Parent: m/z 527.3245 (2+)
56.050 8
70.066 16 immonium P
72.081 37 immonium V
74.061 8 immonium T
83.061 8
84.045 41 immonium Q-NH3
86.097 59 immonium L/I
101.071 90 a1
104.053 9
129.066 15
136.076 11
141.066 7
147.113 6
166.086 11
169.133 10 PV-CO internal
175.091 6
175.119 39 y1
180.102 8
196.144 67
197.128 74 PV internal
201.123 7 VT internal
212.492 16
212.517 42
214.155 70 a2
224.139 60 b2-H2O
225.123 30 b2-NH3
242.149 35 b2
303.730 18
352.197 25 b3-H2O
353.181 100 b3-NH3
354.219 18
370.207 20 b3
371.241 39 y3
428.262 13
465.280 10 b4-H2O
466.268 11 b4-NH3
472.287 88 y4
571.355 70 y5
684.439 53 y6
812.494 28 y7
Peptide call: QLQLVTPVR
P(correct): 0.99
Modified residues: none
Elemental formula: C47H84N14O13
Calculated mass: 1052.6342 Da
Mass error: +0.2 ppm
Matched intensity: 80%
Bond coverage: 6 of 8
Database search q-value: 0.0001
From protein: Beta sliding clamp (dnaN, A0A3F3HG34)

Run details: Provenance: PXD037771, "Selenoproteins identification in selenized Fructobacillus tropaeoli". The biological source of the sample is Fructobacillus tropaeoli. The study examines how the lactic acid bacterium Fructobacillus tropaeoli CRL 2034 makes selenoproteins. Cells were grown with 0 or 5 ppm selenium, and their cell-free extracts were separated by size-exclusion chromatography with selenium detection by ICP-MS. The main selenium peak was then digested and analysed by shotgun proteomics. Sample conditions: strain: CRL 2034; material: cell-free extract; medium: MRSf; time: 24 h growth; extract: size-exclusion chromatography selenium peak fraction, trypsin digest. Proteins were subjected to digestion with trypsin. MS instrument: Q Exactive HF | fragmentation: HCD.